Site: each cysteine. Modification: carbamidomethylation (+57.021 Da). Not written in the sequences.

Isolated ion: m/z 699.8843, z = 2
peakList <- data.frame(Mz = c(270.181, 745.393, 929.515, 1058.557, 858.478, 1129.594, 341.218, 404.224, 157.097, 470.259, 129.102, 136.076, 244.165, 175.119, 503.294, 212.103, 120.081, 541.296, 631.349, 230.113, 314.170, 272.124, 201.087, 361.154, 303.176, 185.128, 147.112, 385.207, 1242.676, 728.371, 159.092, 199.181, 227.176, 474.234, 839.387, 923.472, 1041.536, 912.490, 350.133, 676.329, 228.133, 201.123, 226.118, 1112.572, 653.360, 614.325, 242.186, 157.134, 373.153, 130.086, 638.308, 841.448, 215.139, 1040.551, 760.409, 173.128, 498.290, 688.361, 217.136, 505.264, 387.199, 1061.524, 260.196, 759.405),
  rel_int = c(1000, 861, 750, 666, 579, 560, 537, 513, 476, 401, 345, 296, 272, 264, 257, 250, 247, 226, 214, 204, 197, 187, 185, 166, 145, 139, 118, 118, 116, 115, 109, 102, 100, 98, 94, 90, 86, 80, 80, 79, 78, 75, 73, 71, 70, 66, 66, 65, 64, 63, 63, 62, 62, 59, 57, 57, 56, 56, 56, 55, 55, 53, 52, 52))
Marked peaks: a1 129.102, b1 157.097, internal LA-28 157.134, internal VT-28 173.128, y1 175.119, internal LA 185.128, internal AE 201.087, internal VT 201.123, internal TQ-18 212.103, internal LN 228.133, internal TQ 230.113, a2 242.186, b2 270.181, internal AEA 272.124, y2 303.176, internal LAE 314.170, b3 341.218, internal LAEA 385.207, y3-17 387.199, y3 404.224, b4 470.259, y4 503.294, b5 541.296, y5-17 614.325, y5 631.349, y6-17 728.371, y6 745.393, y7-17 841.448, y7 858.478, y8-17 912.490, y8 929.515, y9-18 1040.551, y9-17 1041.536, y9 1058.557, y10-17 1112.572, y10 1129.594, y11 1242.676
Best candidate: (+43.01)-LLAEALNQVTQR
ID confidence: secure, 99%
Other contenders: none
Calculated mass: 1397.7627 Da
Cleavages seen: 11 of 11
Protein: Protein kinase C delta type (PRKCD, Q05655)

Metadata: This one is from Homo sapiens. Experimental condition: run type: fraction series; strain: HEK293; material: cells; dose: 250 µg peptide; fraction: 02. Digestion: trypsin. Fragmentation method: HCD.